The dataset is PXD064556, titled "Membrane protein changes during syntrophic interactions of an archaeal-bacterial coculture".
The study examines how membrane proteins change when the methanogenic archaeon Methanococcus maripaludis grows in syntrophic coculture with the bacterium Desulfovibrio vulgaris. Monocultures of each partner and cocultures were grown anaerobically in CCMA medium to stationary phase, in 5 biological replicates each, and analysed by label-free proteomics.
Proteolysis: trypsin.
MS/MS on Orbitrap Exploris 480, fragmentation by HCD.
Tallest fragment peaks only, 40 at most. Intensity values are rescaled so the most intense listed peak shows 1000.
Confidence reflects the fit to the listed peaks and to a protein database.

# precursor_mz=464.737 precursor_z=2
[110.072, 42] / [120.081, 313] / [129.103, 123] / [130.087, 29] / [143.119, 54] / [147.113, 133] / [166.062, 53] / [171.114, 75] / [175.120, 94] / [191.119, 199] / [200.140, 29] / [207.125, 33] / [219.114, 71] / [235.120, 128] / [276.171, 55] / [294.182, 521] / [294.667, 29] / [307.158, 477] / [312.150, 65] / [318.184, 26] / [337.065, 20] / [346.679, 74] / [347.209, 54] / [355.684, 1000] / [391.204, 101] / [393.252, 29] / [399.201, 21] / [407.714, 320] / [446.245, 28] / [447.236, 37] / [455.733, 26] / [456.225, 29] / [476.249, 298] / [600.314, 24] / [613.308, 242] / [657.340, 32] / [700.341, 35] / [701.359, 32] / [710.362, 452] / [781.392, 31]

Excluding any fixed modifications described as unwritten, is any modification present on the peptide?
None.

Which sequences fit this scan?
FAPHETAR
Reliability: 0.99
Other candidates: -

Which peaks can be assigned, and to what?
355.684 y6^2 | 307.158 y5^2 | 710.362 y6 | 120.081 imm F | 476.249 y4 | 613.308 y5 | 191.119 a2 | 235.120 internal PH | 391.204 y7^2 | 175.120 y1 | 346.679 y6-H2O^2 | 219.114 b2 | 347.209 y3 | 110.072 imm H | 207.125 internal PH-CO | 781.392 y7 | 456.225 parent-NH3^2 | 455.733 parent-H2O^2

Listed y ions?
y1, y3, y4, y5, y6 and y7.

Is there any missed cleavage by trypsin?
No missed sites.

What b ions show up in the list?
b2.

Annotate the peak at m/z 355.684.
m/z 355.684 is assigned as y6^2, that is, the last 6 residues (PHETAR), charge 2+.